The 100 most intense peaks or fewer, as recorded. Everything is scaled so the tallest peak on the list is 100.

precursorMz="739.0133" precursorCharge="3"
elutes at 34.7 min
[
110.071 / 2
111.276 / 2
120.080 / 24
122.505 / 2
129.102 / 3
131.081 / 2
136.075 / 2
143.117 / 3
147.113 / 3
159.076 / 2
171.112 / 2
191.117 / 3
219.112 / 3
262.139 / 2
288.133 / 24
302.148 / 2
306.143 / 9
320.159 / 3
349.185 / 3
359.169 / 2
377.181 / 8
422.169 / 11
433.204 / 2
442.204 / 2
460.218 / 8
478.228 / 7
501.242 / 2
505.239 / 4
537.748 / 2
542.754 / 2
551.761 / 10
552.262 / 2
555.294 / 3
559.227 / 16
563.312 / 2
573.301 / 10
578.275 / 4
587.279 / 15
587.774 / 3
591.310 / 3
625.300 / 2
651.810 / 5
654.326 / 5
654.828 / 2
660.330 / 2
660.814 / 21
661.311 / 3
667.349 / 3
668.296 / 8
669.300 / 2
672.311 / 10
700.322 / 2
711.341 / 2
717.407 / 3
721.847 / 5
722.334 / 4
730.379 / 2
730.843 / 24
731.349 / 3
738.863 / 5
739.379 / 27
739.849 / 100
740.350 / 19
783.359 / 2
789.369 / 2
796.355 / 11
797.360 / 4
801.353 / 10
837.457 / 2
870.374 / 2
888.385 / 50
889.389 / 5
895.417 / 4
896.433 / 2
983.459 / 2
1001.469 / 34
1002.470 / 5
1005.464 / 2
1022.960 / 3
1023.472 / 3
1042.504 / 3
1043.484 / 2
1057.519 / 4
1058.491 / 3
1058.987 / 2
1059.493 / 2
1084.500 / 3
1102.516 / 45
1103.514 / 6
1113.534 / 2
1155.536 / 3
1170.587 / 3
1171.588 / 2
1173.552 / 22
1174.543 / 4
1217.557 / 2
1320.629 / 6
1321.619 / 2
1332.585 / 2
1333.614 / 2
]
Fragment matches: 505.239 [y4]; 668.296 [y5]; 796.355 [y6]; 895.417 [y7]; 1042.504 [y8]; 1113.534 [y9]; 1333.614 [y11]; 1022.960 [y17(2+)]; 1058.491 [y18(2+)]; 171.112 [b2]; 1102.516 [b10]; 551.761 [b10(2+)]; 1173.552 [b11]; 587.279 [b11(2+)]; 1320.629 [b12]; 660.814 [b12(2+)]; 433.204 [b8-NH3(2+)]; 1084.500 [b10-H2O]; 542.754 [b10-H2O(2+)]; 1155.536 [b11-H2O]; 578.275 [b11-H2O(2+)]; 651.810 [b12-H2O(2+)]; 143.117 [a2]; 478.228 [int VQYS]; 110.071 [imm H]; 120.080 [imm F]; 136.075 [imm Y]; 552.262 [b10(2+) iso1]; 661.311 [b12(2+) iso1]; 669.300 [y5 iso1]; 797.360 [y6 iso1]; 1058.987 [y18(2+) iso1]; 1059.493 [y18(2+) iso2]; 1103.514 [b10 iso1]
Assignment: VAGC[+57.0215]SVHK[+43.0058]GYAFVQYSNER (55%); alternatively other (45%)

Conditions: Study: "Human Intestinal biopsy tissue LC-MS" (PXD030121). The biological material was derived from Homo sapiens. Recorded for this sample: material: colon biopsy tissue; clinical group: severe ulcerative colitis; treatment: none (no infliximab history). The enzyme used for digestion was trypsin. MS instrument: Orbitrap Exploris 480 | fragmentation: HCD.